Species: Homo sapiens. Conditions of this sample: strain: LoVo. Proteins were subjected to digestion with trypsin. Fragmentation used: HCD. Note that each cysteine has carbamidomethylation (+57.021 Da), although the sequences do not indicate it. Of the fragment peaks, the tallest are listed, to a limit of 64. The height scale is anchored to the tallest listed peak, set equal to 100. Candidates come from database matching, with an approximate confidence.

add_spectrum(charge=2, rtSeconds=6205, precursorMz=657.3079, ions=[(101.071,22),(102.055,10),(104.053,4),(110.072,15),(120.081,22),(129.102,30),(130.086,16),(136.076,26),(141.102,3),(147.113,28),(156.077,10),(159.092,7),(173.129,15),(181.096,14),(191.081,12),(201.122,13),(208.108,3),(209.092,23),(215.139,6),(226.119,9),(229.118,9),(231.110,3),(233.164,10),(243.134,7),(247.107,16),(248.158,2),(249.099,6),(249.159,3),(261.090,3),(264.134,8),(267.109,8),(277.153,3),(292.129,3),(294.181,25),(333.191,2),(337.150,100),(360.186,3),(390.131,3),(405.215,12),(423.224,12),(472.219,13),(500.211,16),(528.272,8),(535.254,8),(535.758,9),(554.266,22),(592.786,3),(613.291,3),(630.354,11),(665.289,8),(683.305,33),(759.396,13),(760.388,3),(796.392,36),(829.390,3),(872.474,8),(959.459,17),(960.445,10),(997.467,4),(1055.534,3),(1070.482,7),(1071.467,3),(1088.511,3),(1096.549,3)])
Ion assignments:
imm. Q	101.07
a1	102.06
imm. M	104.05
imm. F	120.08
y1-18	129.10
y1-17	130.09
imm. Y	136.08
y1	147.11
b2-18	209.09
int(LE-28)	215.14
int(PQ)	226.12
int(LE)	243.13
int(EM)	261.09
int(QY-28)	264.13
y2-17	277.15
int(QY)	292.13
y2	294.18
b3-18	337.15
int(EME)	390.13
y3-18	405.22
y3	423.22
b4-18	500.21
y8-18^2+	535.25
y8-18^2+ isotope	535.76
y4	554.27
y9^2+	592.79
y5	683.31
y6	796.39
y7	959.46
y8-17	1070.48
Candidate: EPQYLEMEFK, 99%
Modifications: none
Share of listed intensity explained: 68%
Species: Homo sapiens
Observed mass: 1312.601 Da
Stretches of unproven order: P2-Q3